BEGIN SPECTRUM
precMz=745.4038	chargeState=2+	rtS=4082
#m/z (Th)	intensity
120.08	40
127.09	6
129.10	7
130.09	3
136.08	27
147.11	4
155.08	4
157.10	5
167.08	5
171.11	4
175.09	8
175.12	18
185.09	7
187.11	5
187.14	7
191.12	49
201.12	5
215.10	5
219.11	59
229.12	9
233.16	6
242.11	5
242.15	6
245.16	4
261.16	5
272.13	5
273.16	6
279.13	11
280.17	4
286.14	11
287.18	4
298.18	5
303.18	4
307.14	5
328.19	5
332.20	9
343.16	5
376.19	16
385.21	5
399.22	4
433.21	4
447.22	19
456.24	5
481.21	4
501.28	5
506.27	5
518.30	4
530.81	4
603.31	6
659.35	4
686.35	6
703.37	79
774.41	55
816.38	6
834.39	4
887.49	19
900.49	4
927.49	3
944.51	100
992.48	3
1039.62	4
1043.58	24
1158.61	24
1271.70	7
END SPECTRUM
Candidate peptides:
#1 AFLDVGLAPTTTGAR (confidence 99%)
Modified residues: none
Chemical formula: C66H108N18O21
Error: -0.4 ppm
Intensity explained: 75%
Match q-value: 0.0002
Precursor neutral mass: 1488.793 Da
Residues the ladder does not order: A1-F2, P9-T12, G13-A14
Peaks accounted for: y1+ +R at 175.12, y3+ +GA at 303.18, y7+ at 703.37, y8+ +A at 774.41, y9+ +L at 887.49, y10+ +G at 944.51, y11+ +V at 1043.58, y12+ +D at 1158.61, y13+ +L at 1271.70, b2+ +AF at 219.11, b3+ +L at 332.20, b4+ +D at 447.22, b6+ +VG at 603.31, y7-NH3+ at 686.35, y10-NH3+ at 927.49, a2+ at 191.12, int(VG-CO) at 129.10, int(VG) at 157.10, int(GL) at 171.11, int(DV-CO) at 187.11, int(LD-CO) at 201.12, int(DV) at 215.10, int(LD) at 229.12, int(FL-CO) at 233.16, int(GLA) at 242.15, int(FL) at 261.16, int(LDV) at 328.19, int(FLD) at 376.19, imm F at 120.08

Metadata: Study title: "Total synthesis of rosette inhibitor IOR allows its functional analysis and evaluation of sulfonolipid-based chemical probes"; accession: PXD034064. Protein digestion was performed with trypsin.